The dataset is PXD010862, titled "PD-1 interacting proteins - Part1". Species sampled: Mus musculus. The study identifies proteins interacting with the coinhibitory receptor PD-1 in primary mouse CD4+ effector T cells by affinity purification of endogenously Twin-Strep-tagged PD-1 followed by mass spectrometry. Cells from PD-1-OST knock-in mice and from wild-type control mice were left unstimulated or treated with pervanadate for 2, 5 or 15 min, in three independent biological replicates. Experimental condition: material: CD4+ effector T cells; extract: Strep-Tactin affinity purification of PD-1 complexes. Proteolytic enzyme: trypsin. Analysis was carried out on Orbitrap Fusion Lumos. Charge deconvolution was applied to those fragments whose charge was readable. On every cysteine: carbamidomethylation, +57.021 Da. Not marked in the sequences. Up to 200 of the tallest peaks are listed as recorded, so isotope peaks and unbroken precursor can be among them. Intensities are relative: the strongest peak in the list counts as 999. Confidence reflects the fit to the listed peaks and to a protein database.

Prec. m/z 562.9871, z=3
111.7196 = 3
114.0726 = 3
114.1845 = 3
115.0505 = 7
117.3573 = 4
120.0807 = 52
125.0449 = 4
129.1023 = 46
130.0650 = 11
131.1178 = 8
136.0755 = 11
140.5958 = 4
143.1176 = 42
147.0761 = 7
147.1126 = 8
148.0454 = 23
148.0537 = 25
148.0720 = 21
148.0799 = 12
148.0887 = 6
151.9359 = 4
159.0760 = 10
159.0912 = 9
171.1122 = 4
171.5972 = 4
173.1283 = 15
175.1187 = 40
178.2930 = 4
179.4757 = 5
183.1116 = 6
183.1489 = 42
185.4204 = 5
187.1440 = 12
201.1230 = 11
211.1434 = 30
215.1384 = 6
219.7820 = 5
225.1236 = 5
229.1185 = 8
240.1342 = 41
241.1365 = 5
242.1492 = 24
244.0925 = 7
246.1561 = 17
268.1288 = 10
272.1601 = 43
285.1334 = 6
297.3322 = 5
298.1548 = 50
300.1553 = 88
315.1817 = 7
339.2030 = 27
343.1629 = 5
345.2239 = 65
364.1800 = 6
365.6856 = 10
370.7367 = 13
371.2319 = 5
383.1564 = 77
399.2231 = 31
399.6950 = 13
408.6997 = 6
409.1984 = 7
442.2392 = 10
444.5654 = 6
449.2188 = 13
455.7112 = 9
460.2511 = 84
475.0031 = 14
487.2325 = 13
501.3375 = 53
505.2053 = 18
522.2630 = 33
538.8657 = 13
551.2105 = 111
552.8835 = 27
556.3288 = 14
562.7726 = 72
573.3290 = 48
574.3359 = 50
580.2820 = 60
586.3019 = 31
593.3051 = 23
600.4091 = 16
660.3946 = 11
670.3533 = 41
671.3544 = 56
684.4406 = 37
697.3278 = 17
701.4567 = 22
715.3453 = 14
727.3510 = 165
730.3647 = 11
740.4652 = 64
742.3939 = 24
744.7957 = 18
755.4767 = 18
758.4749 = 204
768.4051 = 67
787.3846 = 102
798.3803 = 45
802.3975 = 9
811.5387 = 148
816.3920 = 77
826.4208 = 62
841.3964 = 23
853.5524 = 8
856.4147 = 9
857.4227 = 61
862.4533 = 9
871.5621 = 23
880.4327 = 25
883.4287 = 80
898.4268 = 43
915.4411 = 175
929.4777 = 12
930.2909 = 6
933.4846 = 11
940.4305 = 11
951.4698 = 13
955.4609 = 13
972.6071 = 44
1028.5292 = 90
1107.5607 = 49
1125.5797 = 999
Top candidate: KNPM(+15.99)VETLGTVLQLK
How sure: almost certain
Molecular formula: C74H131N19O23S; Theoretical neutral mass: 1685.9386 Da; Explained intensity: 16%; Bond coverage: 9 of 14; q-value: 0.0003; From protein: Tyrosine-protein phosphatase non-receptor type 11 (Ptpn11, P35235); Precursor neutral mass: 1685.939 Da; Order not fixed by the main ion series: K1-M4, L12-L14
Ions assigned: 129.1023: y1-H2O; 147.1126: y1; 370.7367: y7-H2O++; 371.2319: y3-NH3; 399.6950: b7-H2O++; 408.6997: b7++; 487.2325: b4; 501.3375: y4; 586.3019: b5; 600.4091: y5; 697.3278: b6-H2O; 701.4567: y6; 715.3453: b6; 740.4652: y7-H2O; 758.4749: y7; 798.3803: b7-H2O; 816.3920: b7; 853.5524: y8-H2O; 871.5621: y8; 929.4777: b8; 972.6071: y9